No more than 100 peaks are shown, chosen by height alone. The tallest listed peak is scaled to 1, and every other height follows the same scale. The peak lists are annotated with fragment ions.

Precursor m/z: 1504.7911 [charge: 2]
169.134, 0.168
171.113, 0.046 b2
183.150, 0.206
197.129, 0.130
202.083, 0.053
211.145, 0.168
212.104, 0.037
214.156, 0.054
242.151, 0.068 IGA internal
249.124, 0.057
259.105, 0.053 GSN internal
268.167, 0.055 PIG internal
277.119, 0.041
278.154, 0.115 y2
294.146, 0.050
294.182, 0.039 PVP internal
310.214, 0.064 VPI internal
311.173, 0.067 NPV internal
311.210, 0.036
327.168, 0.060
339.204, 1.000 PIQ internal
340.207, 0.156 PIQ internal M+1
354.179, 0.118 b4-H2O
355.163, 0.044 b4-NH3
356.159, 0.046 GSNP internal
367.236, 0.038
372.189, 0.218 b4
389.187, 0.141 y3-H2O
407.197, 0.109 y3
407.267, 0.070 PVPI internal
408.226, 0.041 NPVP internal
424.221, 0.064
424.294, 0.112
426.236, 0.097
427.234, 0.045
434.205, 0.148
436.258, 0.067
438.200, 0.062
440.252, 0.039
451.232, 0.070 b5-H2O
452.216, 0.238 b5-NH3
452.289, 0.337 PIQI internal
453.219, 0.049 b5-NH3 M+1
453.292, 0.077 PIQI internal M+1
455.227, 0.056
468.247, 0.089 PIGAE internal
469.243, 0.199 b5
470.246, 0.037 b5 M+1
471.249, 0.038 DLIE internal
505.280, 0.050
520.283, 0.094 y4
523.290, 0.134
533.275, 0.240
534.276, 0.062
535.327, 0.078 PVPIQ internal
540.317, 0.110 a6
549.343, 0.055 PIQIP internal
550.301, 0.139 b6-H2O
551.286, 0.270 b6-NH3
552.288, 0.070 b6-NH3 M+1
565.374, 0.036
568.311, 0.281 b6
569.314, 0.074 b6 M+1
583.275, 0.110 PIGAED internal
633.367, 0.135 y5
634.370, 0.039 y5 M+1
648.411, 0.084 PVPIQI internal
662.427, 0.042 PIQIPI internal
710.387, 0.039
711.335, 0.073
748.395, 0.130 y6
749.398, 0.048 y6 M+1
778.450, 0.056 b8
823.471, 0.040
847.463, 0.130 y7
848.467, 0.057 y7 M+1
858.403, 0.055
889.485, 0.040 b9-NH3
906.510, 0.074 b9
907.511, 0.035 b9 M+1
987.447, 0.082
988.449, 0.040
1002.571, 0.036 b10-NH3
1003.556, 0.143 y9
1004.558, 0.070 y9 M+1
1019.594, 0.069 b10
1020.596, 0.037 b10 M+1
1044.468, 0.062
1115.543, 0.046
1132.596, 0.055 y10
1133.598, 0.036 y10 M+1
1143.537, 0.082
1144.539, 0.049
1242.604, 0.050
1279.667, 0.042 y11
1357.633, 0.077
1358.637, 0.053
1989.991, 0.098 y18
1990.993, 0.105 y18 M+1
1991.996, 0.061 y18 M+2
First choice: LGSNPVPIQIPIGAEDQFEGVVDLIEMK
Posterior probability: 99%
Mass error: +3.3 ppm
Stretches of unproven order: L1-G2, S3-N4, P7-I8, P11-Q17, G20-V21, M27-K28

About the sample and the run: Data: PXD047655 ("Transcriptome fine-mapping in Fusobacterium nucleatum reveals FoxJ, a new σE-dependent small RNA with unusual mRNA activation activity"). Species of origin: Fusobacterium nucleatum subsp. nucleatum ATCC 23726. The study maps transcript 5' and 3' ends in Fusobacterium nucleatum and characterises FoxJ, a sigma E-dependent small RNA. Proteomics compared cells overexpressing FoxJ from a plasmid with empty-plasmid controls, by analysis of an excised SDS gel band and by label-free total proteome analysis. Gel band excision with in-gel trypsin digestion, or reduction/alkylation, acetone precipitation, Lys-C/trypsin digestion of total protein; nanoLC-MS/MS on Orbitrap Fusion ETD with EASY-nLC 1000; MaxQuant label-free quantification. Experimental condition: strain: ATCC 23726; material: cells; genome: NZ_CP028109.1. Digestion of the proteins employed trypsin. For these measurements the instrument was Orbitrap Fusion and fragmentation was done by HCD.